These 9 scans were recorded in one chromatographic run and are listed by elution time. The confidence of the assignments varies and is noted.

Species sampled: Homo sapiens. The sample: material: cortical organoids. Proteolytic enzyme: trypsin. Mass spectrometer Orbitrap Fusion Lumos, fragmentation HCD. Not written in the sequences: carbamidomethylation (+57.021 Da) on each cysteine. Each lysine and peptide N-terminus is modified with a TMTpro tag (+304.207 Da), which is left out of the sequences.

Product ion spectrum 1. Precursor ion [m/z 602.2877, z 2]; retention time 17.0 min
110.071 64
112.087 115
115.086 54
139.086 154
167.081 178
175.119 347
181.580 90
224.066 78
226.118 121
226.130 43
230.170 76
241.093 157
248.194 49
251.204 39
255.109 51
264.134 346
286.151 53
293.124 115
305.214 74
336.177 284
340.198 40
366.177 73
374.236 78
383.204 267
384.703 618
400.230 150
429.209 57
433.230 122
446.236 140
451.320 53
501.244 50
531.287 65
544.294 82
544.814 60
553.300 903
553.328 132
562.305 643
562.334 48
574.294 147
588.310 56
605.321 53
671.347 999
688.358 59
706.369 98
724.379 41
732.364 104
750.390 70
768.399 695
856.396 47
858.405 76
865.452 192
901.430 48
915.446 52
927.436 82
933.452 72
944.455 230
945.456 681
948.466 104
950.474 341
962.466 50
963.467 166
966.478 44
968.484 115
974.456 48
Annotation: 112.09 is imm(R-NH3); 175.12 is y1; 286.15 is y2-NH3; 305.21 is cleaved tag; 383.20 is y3-NH3; 400.23 is y3; 501.24 is a2; 553.30 is p-H3PO4²⁺; 588.31 is y5; 605.32 is b4-H3PO4; 706.37 is b5-H3PO4; 732.36 is y7
Top candidate: S[+79.9663]GSSTPQR (95%)
PTMs: phosphorylation on S1
Calculated monoisotopic mass: 1202.5617 Da
Taxon: Homo sapiens
Residues whose order the peaks leave open: G2-S3, S4-T5, P6-Q7

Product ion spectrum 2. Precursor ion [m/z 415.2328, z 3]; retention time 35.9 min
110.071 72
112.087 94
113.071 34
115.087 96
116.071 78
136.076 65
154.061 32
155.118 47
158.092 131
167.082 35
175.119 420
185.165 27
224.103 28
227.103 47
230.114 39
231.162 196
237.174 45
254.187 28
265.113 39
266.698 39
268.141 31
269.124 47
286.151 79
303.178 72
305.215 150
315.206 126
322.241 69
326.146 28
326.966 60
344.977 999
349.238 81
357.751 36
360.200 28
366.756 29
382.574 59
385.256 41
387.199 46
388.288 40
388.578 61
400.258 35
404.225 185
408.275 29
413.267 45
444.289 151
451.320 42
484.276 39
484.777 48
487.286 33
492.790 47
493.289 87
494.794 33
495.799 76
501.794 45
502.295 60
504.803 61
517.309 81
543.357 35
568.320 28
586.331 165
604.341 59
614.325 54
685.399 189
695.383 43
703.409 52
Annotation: 112.09 is imm(R-NH3); 158.09 is y1-NH3; 175.12 is y1; 231.16 is b1²⁺; 286.15 is y2-NH3; 303.18 is y2; 305.22 is cleaved tag; 315.21 is b3-H3PO4²⁺; 382.57 is p-H3PO4³⁺; 387.20 is y3-NH3; 404.23 is y3; 517.31 is y4; 543.36 is b2-NH3; 586.33 is y5-H3PO4; 685.40 is y6-H3PO4
Top candidate: RVS[+79.9663]LTQR (99%)
PTMs: phosphorylation on S3
Calculated monoisotopic mass: 1242.6770 Da
Taxon: Homo sapiens
Residues whose order the peaks leave open: V2-S3

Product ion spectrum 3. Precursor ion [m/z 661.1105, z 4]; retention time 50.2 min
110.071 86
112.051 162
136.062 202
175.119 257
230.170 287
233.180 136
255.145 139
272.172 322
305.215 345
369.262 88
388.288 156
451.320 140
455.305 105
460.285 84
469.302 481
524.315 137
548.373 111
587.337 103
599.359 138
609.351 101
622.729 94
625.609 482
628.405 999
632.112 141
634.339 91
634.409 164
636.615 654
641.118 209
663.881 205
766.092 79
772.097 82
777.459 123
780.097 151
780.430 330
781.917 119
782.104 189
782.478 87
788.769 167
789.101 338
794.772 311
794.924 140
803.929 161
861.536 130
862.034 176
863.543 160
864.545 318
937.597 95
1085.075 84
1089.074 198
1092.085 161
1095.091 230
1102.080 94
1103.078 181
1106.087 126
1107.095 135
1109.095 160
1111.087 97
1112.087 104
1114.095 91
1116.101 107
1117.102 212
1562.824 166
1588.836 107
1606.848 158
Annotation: 175.12 is y1; 255.15 is y2-NH3; 272.17 is y2; 305.22 is cleaved tag; 369.26 is b1²⁺; 460.29 is y6²⁺; 469.30 is b3²⁺; 524.32 is y7²⁺; 599.36 is b5²⁺; 609.35 is y9-H3PO4²⁺; 636.62 is p-H3PO4⁴⁺; 663.88 is b6²⁺; 803.93 is y12-H3PO4²⁺; 937.60 is b3; 1606.85 is y12-H3PO4
Top candidate: KAEPYETS[+79.9663]QGKGTPR (60%) or KAEPYET[+79.9663]SQGKGTPR (35%)
Too few site-determining ions to place the modification firmly.
Taxon: Homo sapiens

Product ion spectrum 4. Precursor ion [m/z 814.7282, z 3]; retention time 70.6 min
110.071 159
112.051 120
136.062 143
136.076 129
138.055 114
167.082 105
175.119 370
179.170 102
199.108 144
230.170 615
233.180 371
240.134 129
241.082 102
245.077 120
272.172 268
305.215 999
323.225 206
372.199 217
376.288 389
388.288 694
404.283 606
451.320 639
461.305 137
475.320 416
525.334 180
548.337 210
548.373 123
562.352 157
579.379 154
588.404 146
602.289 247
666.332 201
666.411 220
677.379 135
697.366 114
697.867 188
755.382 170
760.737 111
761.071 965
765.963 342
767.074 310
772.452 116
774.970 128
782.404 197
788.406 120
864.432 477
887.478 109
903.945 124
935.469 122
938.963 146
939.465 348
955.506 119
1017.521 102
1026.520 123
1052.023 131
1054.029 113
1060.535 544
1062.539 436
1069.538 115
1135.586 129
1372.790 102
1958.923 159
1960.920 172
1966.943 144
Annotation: 175.12 is y1; 305.22 is cleaved tag; 372.20 is y3-CH4SO; 376.29 is a1; 404.28 is b1; 475.32 is b2; 588.40 is b3; 602.29 is y5-CH4SO; 772.45 is b5-H3PO4; 887.48 is b6-H3PO4; 939.47 is b11²⁺
Top candidate: VALS[+79.9663]DDETKETENM[+15.9949]R (85%) or VALSDDETKET[+79.9663]ENM[+15.9949]R (10%)
Too few site-determining ions to place the modification firmly.
PTMs: phosphorylation on S4 and oxidation on M14
Calculated monoisotopic mass: 2441.1642 Da
Taxon: Homo sapiens
Residues whose order the peaks leave open: S4-T11, E12-M14

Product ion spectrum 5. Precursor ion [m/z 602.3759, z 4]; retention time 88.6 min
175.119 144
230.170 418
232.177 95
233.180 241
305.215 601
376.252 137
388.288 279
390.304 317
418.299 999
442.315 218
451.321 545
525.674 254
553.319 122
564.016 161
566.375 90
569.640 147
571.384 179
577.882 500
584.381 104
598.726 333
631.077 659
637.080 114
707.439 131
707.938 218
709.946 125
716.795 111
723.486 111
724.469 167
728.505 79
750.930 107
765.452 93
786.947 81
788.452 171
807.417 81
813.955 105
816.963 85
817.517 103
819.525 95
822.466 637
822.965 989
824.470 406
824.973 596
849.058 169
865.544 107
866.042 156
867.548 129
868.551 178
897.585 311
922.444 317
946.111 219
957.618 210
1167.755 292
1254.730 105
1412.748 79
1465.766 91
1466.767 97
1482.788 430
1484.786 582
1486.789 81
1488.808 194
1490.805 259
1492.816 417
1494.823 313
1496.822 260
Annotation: 175.12 is y1; 305.22 is cleaved tag; 390.30 is a1; 418.30 is b1; 571.38 is b5²⁺; 577.88 is p-H3PO4⁴⁺; 584.38 is y8-H3PO4²⁺; 724.47 is int PPPK; 849.06 is y10-H3PO4²⁺; 897.59 is y11-H3PO4²⁺; 946.11 is y12-H3PO4²⁺; 957.62 is y6-H3PO4; 1167.76 is y8-H3PO4
Top candidate: LPPPKPLPGT[+79.9663]LKR (99%)
PTMs: phosphorylation on T10
Calculated monoisotopic mass: 2405.4745 Da
Taxon: Homo sapiens
Residues whose order the peaks leave open: P2-K5, P6-K12

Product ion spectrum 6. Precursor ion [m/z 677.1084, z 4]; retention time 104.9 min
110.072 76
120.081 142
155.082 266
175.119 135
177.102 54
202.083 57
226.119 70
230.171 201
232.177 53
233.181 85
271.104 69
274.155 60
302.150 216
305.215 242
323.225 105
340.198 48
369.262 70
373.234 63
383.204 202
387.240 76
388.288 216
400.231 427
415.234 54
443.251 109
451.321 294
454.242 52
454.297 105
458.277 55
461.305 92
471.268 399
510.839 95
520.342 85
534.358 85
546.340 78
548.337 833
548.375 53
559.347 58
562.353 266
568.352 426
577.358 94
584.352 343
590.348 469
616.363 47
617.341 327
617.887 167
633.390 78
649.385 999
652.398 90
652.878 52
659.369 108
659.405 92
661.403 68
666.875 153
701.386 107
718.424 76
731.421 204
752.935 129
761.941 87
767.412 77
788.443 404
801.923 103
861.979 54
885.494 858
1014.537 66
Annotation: 120.08 is imm(F); 155.08 is int PG; 175.12 is y1; 202.08 is int SN; 226.12 is int APG; 302.15 is int PGF; 305.22 is cleaved tag; 369.26 is b1²⁺; 383.20 is y4-NH3; 400.23 is y4; 415.23 is int PGFL; 443.25 is y9²⁺; 454.24 is y5-NH3; 454.30 is b3-H3PO4²⁺; 471.27 is y5; 510.84 is b4-H3PO4²⁺; 568.35 is b5-H3PO4²⁺; 584.35 is y6; 617.34 is b5²⁺; 617.89 is b6-H3PO4²⁺; 661.40 is b7-H3PO4²⁺; 666.88 is b6²⁺; 701.39 is b7-H2O²⁺; 718.42 is b8-H3PO4²⁺; 731.42 is y7; 761.94 is b9-H3PO4²⁺; 767.41 is b8²⁺; 788.44 is y8; 801.92 is b9-H2O²⁺; 861.98 is b11-H3PO4²⁺; 885.49 is y9; 1014.54 is y10
Top candidate: KTS[+79.9663]LDVSNSAEPGFLAPGAR (60%) or KT[+79.9663]SLDVSNSAEPGFLAPGAR (35%)
Too few site-determining ions to place the modification firmly.
Taxon: Homo sapiens

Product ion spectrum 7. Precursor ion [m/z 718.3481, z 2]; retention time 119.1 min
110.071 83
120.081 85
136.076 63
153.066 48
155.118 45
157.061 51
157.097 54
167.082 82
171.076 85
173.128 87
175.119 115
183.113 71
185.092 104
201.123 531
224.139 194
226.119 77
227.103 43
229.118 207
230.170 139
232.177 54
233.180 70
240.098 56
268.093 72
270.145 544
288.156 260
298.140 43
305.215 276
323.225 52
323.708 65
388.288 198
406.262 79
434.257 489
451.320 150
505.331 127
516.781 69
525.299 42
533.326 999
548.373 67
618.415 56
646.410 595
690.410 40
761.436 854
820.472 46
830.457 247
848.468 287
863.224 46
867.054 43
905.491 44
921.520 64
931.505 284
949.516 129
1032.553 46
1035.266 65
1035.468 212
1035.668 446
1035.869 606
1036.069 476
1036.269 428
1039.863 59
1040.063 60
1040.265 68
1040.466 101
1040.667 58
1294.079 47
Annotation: 201.12 is y2-H3PO4; 229.12 is int LD; 288.16 is y3-H3PO4; 305.22 is cleaved tag; 406.26 is a1; 434.26 is b1; 505.33 is a2; 533.33 is b2; 618.42 is a3; 646.41 is b3; 761.44 is b4; 820.47 is a5; 830.46 is b5-H2O; 848.47 is b5; 921.52 is a6; 931.51 is b6-H2O; 949.52 is b6; 1032.55 is b7-H2O
Top candidate: EVLDSTTSS[+79.9663]L (45%) or EVLDSTTS[+79.9663]SL (30%) or EVLDSTT[+79.9663]SSL (20%)
Too few site-determining ions to place the modification firmly.
Taxon: Homo sapiens

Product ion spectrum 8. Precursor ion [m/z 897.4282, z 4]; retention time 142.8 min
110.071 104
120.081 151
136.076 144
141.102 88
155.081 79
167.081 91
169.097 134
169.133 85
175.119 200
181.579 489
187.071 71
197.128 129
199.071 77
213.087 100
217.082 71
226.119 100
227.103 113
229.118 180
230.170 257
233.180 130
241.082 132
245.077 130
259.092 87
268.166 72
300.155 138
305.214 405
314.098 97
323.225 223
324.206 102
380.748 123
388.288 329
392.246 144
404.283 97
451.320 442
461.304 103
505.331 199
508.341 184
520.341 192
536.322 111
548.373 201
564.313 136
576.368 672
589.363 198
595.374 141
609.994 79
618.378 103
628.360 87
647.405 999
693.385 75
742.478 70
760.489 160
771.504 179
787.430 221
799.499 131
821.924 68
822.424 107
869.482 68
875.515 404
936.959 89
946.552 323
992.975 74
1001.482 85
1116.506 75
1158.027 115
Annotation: 175.12 is y1; 300.16 is int LDA; 305.21 is cleaved tag; 548.37 is a3; 576.37 is b3; 647.41 is b4; 742.48 is b5-H2O; 760.49 is b5
Top candidate: TIGALNT[+79.9663]SSETVMESNNMPCLPQPVGLDAR (25%) or TIGALNTS[+79.9663]SETVMESNNMPCLPQPVGLDAR (15%) or TIGALNTSS[+79.9663]ETVMESNNMPCLPQPVGLDAR (10%)
Too few site-determining ions to place the modification firmly.

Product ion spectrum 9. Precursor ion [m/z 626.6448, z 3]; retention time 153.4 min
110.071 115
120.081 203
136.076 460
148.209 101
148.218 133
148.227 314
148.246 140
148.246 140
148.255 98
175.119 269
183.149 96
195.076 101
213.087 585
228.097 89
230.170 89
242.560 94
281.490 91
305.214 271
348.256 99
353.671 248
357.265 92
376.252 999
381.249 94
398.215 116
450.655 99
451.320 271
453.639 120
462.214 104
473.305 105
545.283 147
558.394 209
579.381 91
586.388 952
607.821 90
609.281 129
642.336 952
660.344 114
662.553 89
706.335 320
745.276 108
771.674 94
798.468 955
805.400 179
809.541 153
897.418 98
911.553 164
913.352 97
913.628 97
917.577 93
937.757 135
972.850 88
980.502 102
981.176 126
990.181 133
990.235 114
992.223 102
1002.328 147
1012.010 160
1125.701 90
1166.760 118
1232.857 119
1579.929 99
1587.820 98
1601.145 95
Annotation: 120.08 is imm(F); 136.08 is imm(Y); 175.12 is y1; 213.09 is int PD; 305.21 is cleaved tag; 348.26 is a1; 353.67 is y6-H3PO4²⁺; 376.25 is b1; 462.21 is y4-H3PO4; 473.31 is b2; 558.39 is a3; 586.39 is b3; 609.28 is y5-H3PO4; 706.34 is y6-H3PO4; 798.47 is b5; 911.55 is b6
Top candidate: APLPDLYPFGT[+79.9663]M[+15.9949]R (99%)
PTMs: phosphorylation on T11 and oxidation on M12
Calculated monoisotopic mass: 1876.9119 Da
Taxon: Homo sapiens
Residues whose order the peaks leave open: P4-D5, Y7-M12